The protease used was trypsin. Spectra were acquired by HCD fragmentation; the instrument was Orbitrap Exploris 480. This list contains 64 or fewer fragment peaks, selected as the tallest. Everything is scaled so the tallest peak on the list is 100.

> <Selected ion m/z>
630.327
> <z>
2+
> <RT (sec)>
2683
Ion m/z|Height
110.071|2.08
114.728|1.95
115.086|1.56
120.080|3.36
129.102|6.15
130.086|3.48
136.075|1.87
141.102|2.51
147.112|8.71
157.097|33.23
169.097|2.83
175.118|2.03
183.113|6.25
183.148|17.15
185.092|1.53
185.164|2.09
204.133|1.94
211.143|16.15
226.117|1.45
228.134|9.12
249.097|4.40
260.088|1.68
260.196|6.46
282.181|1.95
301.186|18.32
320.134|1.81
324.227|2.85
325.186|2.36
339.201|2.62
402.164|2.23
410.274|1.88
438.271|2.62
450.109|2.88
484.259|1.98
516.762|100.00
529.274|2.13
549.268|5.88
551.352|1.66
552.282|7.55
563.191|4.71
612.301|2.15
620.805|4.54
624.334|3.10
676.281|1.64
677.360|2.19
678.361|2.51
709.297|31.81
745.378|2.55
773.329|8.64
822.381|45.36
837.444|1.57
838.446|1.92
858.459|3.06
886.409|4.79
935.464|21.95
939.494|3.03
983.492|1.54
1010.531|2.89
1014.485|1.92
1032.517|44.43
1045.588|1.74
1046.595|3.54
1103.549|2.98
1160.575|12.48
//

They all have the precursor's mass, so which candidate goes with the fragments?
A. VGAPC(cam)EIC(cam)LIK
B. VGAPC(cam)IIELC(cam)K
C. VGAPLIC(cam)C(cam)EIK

Option C: VGAPLIC(cam)C(cam)EIK.

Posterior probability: 0.99
Interpreted peaks: 516.762 y8^2; 822.381 y6; 1032.517 y8; 157.097 b2; 709.297 y5; 935.464 y7; 183.148 int(PL-CO); 211.143 int(PL); 1160.575 y10; 228.134 b3; 147.112 y1; 773.329 int(PLIC(cam)C(cam)E); 552.282 y9^2; 260.196 y2; 129.102 a2; 549.268 y4; 563.191 int(IC(cam)C(cam)E); 130.086 y1-NH3; 1103.549 y9; 450.109 int(C(cam)C(cam)E); 324.227 int(PLI); 169.097 int(AP); 438.271 b5; 339.201 int(GAPL); 141.102 int(AP-CO); 325.186 b4; 484.259 int(PLIC(cam)); 282.181 int(APL); 410.274 a5; 551.352 b6; 226.117 int(GAP)